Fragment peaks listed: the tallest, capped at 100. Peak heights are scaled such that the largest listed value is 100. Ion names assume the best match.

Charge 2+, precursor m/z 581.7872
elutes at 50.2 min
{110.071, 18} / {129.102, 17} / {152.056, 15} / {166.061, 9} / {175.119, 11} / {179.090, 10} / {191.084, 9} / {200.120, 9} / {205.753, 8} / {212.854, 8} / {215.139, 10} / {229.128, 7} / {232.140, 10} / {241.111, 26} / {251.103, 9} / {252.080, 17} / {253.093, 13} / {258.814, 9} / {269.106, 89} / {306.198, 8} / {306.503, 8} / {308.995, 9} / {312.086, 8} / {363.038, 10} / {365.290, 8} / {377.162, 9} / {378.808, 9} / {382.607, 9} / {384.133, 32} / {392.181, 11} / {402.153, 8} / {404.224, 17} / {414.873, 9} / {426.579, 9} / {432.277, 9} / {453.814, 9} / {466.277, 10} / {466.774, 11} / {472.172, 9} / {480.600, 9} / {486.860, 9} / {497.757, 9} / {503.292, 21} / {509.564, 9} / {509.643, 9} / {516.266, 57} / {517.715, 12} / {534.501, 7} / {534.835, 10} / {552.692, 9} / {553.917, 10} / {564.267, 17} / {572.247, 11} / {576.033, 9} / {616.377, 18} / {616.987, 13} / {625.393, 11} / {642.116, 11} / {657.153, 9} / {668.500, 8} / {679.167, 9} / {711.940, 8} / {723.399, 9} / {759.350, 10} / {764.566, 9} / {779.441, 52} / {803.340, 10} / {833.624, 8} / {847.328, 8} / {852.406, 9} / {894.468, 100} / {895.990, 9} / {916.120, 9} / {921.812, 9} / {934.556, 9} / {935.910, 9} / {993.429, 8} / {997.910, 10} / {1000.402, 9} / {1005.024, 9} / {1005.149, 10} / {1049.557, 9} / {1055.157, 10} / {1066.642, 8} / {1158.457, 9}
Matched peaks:
175.119	y1
232.140	y2
404.224	y4
503.292	y5
616.377	y6
779.441	y7
894.468	y8
516.266	y9^2
269.106	b2
384.133	b3
759.350	b6
241.111	a2
392.181	int. DYL
110.071	imm(H)
Likeliest peptide: MHDYLVATGR
Estimated confidence: 99%
Modified residues: none | Theoretical neutral mass: 1161.5601 Da | Precursor mass error: -0.2 ppm | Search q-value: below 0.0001 | From protein: Aconitate hydratase, mitochondrial (CHLRE_01g042750v5, A0A2K3E7I5) | Taxon: Chlamydomonas reinhardtii | Measured neutral mass: 1161.560 Da

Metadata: Species sampled: Chlamydomonas reinhardtii. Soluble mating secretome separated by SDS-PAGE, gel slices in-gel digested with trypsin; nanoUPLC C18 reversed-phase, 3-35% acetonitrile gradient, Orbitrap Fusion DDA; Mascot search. Experimental condition: material: soluble secretome of mating gametes; extract: SDS-PAGE gel slice, tryptic digest. Protease for the digest: trypsin. Tandem mass spectra were obtained on Orbitrap Fusion.